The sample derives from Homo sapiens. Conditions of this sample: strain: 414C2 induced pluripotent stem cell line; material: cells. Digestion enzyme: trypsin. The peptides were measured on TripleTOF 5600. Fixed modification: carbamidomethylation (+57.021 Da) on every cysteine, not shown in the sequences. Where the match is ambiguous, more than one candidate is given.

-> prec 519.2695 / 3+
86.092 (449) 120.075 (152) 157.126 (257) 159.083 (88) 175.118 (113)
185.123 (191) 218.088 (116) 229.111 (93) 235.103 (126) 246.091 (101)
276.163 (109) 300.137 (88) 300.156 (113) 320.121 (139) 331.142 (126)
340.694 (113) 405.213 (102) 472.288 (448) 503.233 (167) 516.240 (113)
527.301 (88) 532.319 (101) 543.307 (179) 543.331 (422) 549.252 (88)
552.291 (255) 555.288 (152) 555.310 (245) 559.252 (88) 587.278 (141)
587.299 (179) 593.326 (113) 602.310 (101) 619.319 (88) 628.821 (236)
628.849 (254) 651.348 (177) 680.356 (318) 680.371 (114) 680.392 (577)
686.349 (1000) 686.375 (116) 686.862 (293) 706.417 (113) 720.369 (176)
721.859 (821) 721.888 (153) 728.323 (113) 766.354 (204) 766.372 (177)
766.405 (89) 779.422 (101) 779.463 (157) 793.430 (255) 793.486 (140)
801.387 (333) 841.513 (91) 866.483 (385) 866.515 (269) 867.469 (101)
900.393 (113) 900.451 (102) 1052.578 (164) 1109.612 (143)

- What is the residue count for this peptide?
  The peptide is 14 residues long.

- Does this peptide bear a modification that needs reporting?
  None to report.

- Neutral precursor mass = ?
  1554.787 Da, which is the difference m/z − 1.00728 multiplied by 3.

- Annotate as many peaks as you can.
  - y1, 175.12
- b3, 300.16
- internal GWS, 331.14
- y6^2, 340.69
- y4, 472.29
- y5, 543.33
- y10^2, 555.29
- y11^2, 628.82
- y6, 680.39
- y12^2, 686.35
- y13^2, 721.86
- y7, 779.46
- y8, 866.48
- y9, 1052.58

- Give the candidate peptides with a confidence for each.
  * IADFGWSVHAPSLR [0.99]

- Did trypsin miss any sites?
  No, none.